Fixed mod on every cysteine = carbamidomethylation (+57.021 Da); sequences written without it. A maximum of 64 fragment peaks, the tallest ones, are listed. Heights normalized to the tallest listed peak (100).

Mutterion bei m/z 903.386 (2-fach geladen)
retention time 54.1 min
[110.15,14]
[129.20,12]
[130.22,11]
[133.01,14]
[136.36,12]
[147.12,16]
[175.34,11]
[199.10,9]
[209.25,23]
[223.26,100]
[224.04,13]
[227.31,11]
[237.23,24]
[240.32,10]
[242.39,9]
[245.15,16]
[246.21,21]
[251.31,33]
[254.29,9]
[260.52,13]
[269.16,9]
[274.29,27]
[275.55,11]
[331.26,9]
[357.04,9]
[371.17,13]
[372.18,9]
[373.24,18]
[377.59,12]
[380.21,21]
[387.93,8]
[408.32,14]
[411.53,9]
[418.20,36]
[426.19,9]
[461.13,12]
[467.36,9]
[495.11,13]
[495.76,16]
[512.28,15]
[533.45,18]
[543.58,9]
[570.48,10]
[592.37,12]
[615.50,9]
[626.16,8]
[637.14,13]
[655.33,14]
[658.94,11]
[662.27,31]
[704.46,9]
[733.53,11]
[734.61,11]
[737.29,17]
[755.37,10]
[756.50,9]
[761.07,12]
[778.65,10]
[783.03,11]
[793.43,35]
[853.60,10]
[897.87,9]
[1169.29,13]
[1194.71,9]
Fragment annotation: 223.26 a2 | 418.20 y4 | 793.43 y7 | 251.31 b2 | 662.27 y6 | 380.21 b3 | 533.45 y5 | 147.12 y1 | 655.33 b5 | 637.14 b5-H2O | 495.11 b4 | 129.20 y1-H2O | 778.65 y14^2 | 467.36 a4 | 331.26 y3
Peptide matches: {"SYEDCTSGIMEDSAIK": "almost certain, 99%"}
Intensity explained: 38% | Bond coverage: 10 of 15 | From protein: Steroid hormone receptor ERR2 (Esrrb, Q61539) | Protein positions: 75-90 | Observed mass: 1804.757 Da

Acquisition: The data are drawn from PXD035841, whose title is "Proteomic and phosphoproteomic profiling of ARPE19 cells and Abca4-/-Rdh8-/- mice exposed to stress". The study's record names Homo sapiens and Mus musculus. Conditions of this sample: genotype: Abca4-/-Rdh8-/- double knockout; material: retina. Digest: trypsin. Mass spectrometer Orbitrap Fusion Lumos, fragmentation HCD. Fragments were measured at unit resolution, so match them within 0.5 m/z.